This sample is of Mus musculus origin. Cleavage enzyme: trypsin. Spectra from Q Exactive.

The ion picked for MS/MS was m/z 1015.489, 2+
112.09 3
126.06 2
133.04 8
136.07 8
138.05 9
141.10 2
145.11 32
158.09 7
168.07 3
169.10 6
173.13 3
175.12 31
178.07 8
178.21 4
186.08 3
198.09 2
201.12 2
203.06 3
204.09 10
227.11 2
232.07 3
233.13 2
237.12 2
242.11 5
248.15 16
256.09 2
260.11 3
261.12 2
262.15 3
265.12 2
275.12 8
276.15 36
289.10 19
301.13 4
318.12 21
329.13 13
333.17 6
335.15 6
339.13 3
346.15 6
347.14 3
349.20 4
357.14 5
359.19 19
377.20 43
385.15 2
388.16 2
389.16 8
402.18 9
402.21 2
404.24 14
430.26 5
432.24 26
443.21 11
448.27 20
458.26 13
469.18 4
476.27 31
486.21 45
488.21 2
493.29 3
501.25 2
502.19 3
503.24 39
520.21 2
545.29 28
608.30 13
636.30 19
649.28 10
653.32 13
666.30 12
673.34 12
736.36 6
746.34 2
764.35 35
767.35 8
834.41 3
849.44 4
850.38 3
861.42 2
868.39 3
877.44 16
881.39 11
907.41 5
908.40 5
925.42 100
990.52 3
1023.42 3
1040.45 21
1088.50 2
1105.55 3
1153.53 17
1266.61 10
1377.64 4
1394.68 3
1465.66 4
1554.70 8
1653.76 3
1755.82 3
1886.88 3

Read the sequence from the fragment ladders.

Converting the precursor at m/z 1015.489 (2+) to neutral mass gives 2028.963 Da.

y fragments, read from the C-terminus, starting with one water and one proton (19.018):
y1 175.12: +156.10 = R
y2 335.15: +160.03 = C(+57.02)
y4 503.24: +168.09 = possibly A + P (order not shown)
y5 666.30: +163.06 = Y
y6 767.35: +101.05 = T
y7 868.39: +101.04 = T
y8 925.42: +57.03 = G
y9 1040.45: +115.03 = D
y10 1153.53: +113.08 = L/I
y11 1266.61: +113.08 = L/I
y12 1394.68: +128.07 = Q
y13 1554.70: +160.02 = C(+57.02)
y14 1653.76: +99.06 = V
Gap from the last y ion to MH+: 376.21 = an open gap

With a proton (1.007) as the starting point, the b ladder from the N-terminus reads:
b1 276.15: +275.14 = M with the terminal +144.10
b2 377.20: +101.05 = T
b3 476.27: +99.07 = V
b4 636.30: +160.03 = C(+57.02)
b5 764.35: +128.05 = Q
b6 877.44: +113.09 = L/I
b7 990.52: +113.08 = L/I
b8 1105.55: +115.03 = D

So far the sequence reads [+144.1021]-MTVC[+57.0215]QLLDGTTY[gap 168.09]C[+57.0215]R, with masses in place of the unread parts. I and L are not distinguished.

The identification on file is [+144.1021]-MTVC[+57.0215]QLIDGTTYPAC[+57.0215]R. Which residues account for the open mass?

PA accounts for the 168.09 gap (calc. 168.090).
Its calculated mass is 2028.955 Da, and the precursor gives 2028.963.

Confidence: 99%
Ion assignments:
175.12	y1
335.15	y2
503.24	y4
666.30	y5
767.35	y6
868.39	y7
925.42	y8
1040.45	y9
1153.53	y10
1266.61	y11
1394.68	y12
1554.70	y13
1653.76	y14
276.15	b1
377.20	b2
476.27	b3
636.30	b4
764.35	b5
877.44	b6
990.52	b7
1105.55	b8
158.09	y1-17
318.12	y2-17
389.16	y3-17
486.21	y4-17
649.28	y5-17
850.38	y7-18
907.41	y8-18
908.40	y8-17
1023.42	y9-17
1377.64	y12-17
359.19	b2-18
458.26	b3-18
746.34	b5-18
248.15	a1
349.20	a2
448.27	a3
608.30	a4
736.36	a5
849.44	a6
141.10	int. PA-28
169.10	int. PA
173.13	int. TV-28
201.12	int. TV
232.07	int. AC[+57.0215]
233.13	int. YP-28
237.12	int. TY-28
260.11	int. VC[+57.0215]
261.12	int. YP
265.12	int. TY
289.10	int. C[+57.0215]Q
329.13	int. PAC[+57.0215]
388.16	int. VC[+57.0215]Q
402.18	int. C[+57.0215]QL
501.25	int. VC[+57.0215]QL
112.09	imm. R-17
133.04	imm. C(cam)
136.07	imm. Y
145.11	whole tag